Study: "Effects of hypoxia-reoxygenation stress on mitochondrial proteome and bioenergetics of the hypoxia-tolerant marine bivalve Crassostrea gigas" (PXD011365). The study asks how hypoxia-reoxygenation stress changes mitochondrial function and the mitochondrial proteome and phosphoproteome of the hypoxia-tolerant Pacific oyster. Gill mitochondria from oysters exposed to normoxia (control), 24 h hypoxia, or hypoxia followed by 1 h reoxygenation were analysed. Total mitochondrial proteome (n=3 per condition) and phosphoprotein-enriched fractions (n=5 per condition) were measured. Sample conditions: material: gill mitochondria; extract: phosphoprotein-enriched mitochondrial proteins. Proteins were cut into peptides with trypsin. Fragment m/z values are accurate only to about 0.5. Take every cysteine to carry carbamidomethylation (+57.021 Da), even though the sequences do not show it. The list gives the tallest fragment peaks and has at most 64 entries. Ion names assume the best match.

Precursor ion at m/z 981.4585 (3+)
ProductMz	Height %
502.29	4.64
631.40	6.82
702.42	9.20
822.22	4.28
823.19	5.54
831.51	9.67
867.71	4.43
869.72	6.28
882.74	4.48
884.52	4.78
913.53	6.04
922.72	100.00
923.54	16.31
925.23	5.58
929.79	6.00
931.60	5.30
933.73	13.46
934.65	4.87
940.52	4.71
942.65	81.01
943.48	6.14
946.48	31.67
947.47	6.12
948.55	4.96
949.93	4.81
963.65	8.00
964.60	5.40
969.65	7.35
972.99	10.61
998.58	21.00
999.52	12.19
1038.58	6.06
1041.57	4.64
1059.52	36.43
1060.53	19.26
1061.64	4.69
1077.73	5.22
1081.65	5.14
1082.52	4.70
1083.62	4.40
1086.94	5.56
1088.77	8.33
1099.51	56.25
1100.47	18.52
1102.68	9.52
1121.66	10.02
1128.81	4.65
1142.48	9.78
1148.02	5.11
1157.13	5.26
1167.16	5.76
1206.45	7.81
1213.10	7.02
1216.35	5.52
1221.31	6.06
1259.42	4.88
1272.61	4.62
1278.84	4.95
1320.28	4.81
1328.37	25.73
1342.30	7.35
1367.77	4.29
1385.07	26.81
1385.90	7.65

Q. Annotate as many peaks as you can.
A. y4 = 502.29; y5 = 631.40; y6 = 702.42; y7 = 831.51; y8 = 946.48; y9 = 1059.52; y11 = 1272.61; y16++ = 922.72; y17++ = 972.99; y18++ = 1038.58; y19++ = 1102.68; y20++ = 1167.16; b9 = 998.58; b10 = 1099.51; b17++ = 942.65; b24++ = 1328.37; b25++ = 1385.07; y9-H2O = 1041.57; b17-H2O++ = 933.73; y8 M+1 = 947.47; b9 M+1 = 999.52; y9 M+1 = 1060.53; b10 M+1 = 1100.47

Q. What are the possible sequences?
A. QIPSPSEQMTPDTEENVIDEAEDVIR, 0.99